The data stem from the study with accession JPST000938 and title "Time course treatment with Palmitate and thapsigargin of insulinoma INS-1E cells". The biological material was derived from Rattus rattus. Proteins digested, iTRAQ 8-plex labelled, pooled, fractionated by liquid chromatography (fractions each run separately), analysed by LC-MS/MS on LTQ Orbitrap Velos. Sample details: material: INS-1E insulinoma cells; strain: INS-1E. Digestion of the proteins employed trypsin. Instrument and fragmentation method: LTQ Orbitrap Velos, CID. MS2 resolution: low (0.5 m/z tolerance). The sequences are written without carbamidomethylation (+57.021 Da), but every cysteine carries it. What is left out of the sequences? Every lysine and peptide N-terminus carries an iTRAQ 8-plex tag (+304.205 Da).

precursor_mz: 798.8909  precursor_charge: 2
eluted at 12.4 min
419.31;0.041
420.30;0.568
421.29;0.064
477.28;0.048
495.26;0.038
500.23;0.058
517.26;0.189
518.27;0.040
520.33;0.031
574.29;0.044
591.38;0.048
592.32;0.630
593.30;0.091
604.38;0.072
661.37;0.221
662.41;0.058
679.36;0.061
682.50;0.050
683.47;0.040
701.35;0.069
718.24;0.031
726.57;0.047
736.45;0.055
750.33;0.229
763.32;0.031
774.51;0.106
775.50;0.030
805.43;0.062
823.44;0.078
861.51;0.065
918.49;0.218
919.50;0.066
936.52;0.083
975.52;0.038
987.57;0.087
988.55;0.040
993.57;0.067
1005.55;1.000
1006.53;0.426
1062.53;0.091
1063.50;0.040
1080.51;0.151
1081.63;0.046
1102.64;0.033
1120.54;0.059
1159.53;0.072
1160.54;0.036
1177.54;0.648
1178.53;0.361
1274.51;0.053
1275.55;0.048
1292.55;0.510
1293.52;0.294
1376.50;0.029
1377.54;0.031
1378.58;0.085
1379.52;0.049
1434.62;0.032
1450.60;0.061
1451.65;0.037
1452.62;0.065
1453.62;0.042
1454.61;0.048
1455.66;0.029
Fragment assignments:
y4 or b1 420.30
b2 477.28
y5-NH3 500.23
y5 517.26
y5 isotope 518.27
b3-H2O 574.29
b3 592.32
b3 isotope 593.30
y6 604.38
y7 or b4-H2O 661.37
b4 679.36
b5 736.45
y8 774.51
y8 isotope 775.50
b6-H2O 805.43
b6 823.44
y9 861.51
y10 918.49
y10 isotope 919.50
b7 936.52
b8-H2O 975.52
y11-H2O 987.57
b8 993.57
y11 1005.55
y11 isotope 1006.53
b9-H2O 1062.53
b9-H2O isotope 1063.50
b9 1080.51
b9 isotope 1081.63
y12-H2O 1102.64
y12 1120.54
y13 1177.54
y13 isotope 1178.53
Sequence: DGDSGSLGSPSASR
Estimated confidence: 99%
PTMs: only the fixed ones
Formula: C56[13C]7H105N20[15N]O27
Precursor error: -1.3 ppm
Intensity explained: 71%
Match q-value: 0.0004